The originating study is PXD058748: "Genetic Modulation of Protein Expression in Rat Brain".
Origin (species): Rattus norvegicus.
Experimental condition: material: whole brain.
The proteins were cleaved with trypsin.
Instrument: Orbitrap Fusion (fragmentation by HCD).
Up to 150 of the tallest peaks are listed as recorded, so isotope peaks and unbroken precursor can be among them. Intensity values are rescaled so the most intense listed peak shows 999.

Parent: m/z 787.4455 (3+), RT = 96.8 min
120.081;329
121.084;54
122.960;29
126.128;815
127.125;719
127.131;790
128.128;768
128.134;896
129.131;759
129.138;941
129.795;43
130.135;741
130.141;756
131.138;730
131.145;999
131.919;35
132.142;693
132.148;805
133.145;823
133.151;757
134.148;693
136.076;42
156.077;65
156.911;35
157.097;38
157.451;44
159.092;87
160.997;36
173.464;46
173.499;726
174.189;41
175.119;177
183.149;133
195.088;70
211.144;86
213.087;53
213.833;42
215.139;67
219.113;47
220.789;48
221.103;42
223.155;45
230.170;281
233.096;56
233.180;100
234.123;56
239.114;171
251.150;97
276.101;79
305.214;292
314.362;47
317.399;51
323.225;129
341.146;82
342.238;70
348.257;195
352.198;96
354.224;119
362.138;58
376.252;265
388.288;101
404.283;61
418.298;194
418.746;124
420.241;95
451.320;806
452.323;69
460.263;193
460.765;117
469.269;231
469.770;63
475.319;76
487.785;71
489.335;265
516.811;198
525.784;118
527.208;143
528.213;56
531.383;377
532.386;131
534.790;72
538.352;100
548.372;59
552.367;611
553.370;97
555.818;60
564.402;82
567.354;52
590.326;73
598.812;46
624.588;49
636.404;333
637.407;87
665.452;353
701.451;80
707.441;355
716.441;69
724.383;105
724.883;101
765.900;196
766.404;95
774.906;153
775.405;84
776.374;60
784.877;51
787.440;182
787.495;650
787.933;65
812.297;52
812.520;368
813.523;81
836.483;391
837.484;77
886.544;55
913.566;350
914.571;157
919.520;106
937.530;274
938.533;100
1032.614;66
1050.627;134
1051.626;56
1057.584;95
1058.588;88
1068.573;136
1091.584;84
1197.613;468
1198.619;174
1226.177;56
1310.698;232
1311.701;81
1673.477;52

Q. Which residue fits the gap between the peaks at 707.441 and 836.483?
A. The gap comes to 129.042. The residue that fits is glutamate (E), residue mass 129.043.

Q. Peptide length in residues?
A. The peptide is 15 residues long.

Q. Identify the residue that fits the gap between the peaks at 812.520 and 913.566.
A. The spacing comes out at 101.046. That corresponds to threonine (T), residue mass 101.048.

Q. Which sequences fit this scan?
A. (tmtpro)-ALFAETMELHTFLTK(tmtpro) - very high, 99%

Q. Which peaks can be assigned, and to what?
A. F immonium = 120.081; F immonium iso1 = 121.084; reporter = 126.128; reporter = 127.125; reporter = 127.131; reporter = 128.128; reporter = 128.134; reporter = 129.131; reporter = 129.138; reporter = 130.135; reporter = 130.141; reporter = 131.138; reporter = 131.145; reporter = 132.142; reporter = 132.148; reporter = 133.145; reporter = 133.151; reporter = 134.148; LT internal = 215.139; FA internal = 219.113; HT-H2O internal = 221.103; LH-CO internal = 223.155; TM internal = 233.096; HT internal = 239.114; LH internal = 251.150; intact tag = 305.214; a1 = 348.257; LHT internal = 352.198; ETM internal = 362.138; b1 = 376.252; y1 = 451.320; y1 iso1 = 452.323; b2 = 489.335; y6-H2O 2+ = 516.811; y2 = 552.367; y2 iso1 = 553.370; b3 = 636.404; b3 iso1 = 637.407; y3 = 665.452; b4 = 707.441; b10 2+ = 724.383; b10 2+ iso1 = 724.883; b11-H2O 2+ = 765.900; b11-H2O 2+ iso1 = 766.404; b11 2+ = 774.906; b11 2+ iso1 = 775.405; parent 3+ = 787.440; y4 = 812.520; y4 iso1 = 813.523; b5 = 836.483; b5 iso1 = 837.484; y5 = 913.566; y5 iso1 = 914.571; b6-H2O = 919.520; b6 = 937.530; b6 iso1 = 938.533; y6-H2O = 1032.614; y6 = 1050.627; y6 iso1 = 1051.626; b7 = 1068.573; b8 = 1197.613; b8 iso1 = 1198.619; b9 = 1310.698; b9 iso1 = 1311.701